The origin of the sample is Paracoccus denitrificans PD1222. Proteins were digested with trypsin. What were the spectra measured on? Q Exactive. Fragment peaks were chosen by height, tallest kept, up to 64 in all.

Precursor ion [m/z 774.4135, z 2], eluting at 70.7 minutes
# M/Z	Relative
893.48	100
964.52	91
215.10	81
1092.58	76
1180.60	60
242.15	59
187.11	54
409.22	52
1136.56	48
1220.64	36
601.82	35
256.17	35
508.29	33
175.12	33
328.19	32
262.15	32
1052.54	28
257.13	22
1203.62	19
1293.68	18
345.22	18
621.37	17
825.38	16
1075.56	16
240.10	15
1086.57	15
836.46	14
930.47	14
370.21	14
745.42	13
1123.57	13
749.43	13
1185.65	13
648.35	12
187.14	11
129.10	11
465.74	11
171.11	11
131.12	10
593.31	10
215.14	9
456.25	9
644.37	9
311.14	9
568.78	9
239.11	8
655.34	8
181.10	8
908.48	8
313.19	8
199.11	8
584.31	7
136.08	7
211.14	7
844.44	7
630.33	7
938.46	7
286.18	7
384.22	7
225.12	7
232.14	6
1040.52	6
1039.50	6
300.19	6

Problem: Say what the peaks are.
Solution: y1 at 175.12, a2 at 187.11, b2 at 215.10, internal IQ at 242.15, internal QQ at 257.13, y2 at 262.15, a3 at 300.19, b3 at 328.19, internal IQQ at 370.21, y3 at 409.22, b4 at 456.25, y4 at 508.29, b5 at 584.31, y11-H2O²⁺ at 601.82, y5 at 621.37, b6 at 655.34, y6 at 749.43, y7 at 836.46, y8 at 893.48, y9 at 964.52, y10-NH3 at 1075.56, y10 at 1092.58, y11-NH3 at 1203.62, y11 at 1220.64

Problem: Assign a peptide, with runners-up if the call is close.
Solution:
1. DVIQQAGSQIVFSR 0.99
Likely interfering peptide: AAILGASGYTGAELVR [z=2] - b3 at 256.17, y6 at 644.37, y7 at 745.42, y8 at 908.48, y10 at 1052.54, y11 at 1123.57, y12 at 1180.60, y13 at 1293.68